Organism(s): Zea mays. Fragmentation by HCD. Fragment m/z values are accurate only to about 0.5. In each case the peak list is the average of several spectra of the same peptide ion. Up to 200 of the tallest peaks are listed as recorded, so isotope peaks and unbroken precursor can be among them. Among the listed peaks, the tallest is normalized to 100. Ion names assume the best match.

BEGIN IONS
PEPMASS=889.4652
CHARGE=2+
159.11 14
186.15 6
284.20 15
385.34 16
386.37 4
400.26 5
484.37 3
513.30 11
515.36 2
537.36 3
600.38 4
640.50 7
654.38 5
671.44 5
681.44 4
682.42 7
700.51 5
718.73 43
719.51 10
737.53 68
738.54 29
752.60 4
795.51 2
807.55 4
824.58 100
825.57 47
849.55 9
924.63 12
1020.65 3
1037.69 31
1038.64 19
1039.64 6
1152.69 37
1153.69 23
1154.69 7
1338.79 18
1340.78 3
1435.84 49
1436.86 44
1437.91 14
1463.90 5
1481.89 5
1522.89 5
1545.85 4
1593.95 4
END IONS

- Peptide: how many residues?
  It has 17 residues.

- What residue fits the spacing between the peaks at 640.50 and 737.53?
  The residue matching the gap of 97.03 is proline (P), residue mass 97.05.

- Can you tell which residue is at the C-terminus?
  Arginine, written R.

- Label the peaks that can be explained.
  385.34: y3, 640.50: y6, 737.53: y7, 824.58: y8, 1037.69: y10, 1152.69: y11, 1338.79: y12, 1435.84: y13, 718.73: y13(2+), 1522.89: y14, 1593.95: y15, 807.55: y8-17, 1020.65: y10-17, 159.11: imm(W), 386.37: y3 iso1, 738.54: y7 iso1, 825.57: y8 iso1, 1038.64: y10 iso1, 1153.69: y11 iso1, 1436.86: y13 iso1

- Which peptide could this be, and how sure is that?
  - LAASPWDNVSPSPAPIR | high

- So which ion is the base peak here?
  The ion y8 gives the peak at m/z 824.58; it corresponds to the last 8 residues (SPSPAPIR), charge 1+.